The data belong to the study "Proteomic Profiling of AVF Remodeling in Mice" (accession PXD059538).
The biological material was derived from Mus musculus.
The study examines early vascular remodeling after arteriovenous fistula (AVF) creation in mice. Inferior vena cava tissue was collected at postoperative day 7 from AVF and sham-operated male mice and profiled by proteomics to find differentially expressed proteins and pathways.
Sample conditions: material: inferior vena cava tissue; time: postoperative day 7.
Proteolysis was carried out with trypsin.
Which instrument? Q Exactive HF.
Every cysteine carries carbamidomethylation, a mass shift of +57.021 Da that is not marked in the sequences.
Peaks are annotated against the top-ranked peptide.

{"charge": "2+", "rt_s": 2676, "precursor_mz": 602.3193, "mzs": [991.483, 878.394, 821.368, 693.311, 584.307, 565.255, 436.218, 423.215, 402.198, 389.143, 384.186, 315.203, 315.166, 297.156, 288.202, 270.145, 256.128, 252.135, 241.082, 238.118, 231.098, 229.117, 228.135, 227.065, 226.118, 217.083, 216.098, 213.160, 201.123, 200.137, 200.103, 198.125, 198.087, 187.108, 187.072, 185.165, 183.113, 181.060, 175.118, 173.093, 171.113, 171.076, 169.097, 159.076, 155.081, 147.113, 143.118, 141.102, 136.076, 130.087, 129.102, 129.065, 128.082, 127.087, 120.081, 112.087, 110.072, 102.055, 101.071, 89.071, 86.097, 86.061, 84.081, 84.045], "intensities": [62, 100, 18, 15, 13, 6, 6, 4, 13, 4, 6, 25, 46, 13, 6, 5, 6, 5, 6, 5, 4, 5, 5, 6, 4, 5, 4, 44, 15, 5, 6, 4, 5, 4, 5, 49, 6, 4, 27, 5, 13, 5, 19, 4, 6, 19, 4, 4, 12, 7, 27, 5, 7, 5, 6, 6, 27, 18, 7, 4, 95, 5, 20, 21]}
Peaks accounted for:
| m/z | ion |
|---|---|
| 878.39 | y9 |
| 86.10 | Imm-L/I |
| 991.48 | y10 |
| 185.17 | a2 |
| 213.16 | b2 |
| 175.12 | y1 |
| 84.05 | Imm-E-H2O |
| 821.37 | y8 |
| 102.06 | Imm-E |
| 693.31 | y6 |
| 171.11 | int IG |
| 101.07 | Imm-Q |
| 200.10 | int AQ |
| 112.09 | Imm-R-NH3 |
| 565.26 | y5 |
| 436.22 | y4 |
| 228.14 | int IGG |
| 217.08 | int ES |
| 129.07 | int GA |
| 143.12 | int IG-CO |
Best hit: LVIGGAQESSSR
Confidence in the match: high, 99%
Alternatives: none
Mods: none | Formula: C49H86N16O19 | Calculated monoisotopic mass: 1202.6255 Da | Matched intensity: 56% | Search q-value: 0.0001 | From protein: Phostensin (Ppp1r18, Q8BQ30) | Taxon: Mus musculus | Precursor neutral mass: 1202.624 Da | Stretches of unproven order: L1-V2, G5-A6